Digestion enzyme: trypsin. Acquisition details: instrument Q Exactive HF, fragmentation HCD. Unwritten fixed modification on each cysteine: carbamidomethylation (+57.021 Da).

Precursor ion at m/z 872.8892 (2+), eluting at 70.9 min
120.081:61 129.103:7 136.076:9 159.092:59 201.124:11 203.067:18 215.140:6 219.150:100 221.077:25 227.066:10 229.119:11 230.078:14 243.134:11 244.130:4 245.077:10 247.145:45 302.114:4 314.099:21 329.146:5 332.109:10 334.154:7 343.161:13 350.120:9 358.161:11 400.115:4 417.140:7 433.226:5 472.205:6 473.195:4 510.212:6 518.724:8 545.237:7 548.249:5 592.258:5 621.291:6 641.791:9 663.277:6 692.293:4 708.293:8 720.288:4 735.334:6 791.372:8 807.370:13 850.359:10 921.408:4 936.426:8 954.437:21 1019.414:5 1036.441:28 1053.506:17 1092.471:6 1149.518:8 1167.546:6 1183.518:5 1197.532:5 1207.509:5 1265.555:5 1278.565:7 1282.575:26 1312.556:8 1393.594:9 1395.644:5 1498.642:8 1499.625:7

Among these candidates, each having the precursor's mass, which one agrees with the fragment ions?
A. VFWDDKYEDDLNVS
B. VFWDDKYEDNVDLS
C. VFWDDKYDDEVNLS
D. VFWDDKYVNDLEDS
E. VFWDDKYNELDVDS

Option D, VFWDDKYVNDLEDS. Matches among the b and y ions: 9 for A, 10 for B, 9 for C, 15 for D and 10 for E.

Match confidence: 0.99
Marked peaks:
- imm. F, 120.081
- imm. Y, 136.076
- imm. W, 159.092
- int(DL-28), 201.124
- y2-18, 203.067
- int(LE-28), 215.140
- a2, 219.150
- y2, 221.077
- int(ED-18), 227.066
- int(DL), 229.119
- int(ND), 230.078
- int(LE), 243.134
- int(DK), 244.130
- int(ED), 245.077
- b2, 247.145
- int(WD), 302.114
- int(VND), 329.146
- y3-18, 332.109
- int(FW), 334.154
- int(NDL), 343.161
- y3, 350.120
- int(DLE), 358.161
- int(WDD), 417.140
- b3, 433.226
- int(NDLE), 472.205
- int(WDDK), 545.237
- b4, 548.249
- b10(2+), 641.791
- b5, 663.277
- b6, 791.372
- b7-18, 936.426
- b7, 954.437
- b8, 1053.506
- b9, 1167.546
- y10, 1197.532
- b10-17, 1265.555
- b10, 1282.575
- y11, 1312.556
- y12, 1498.642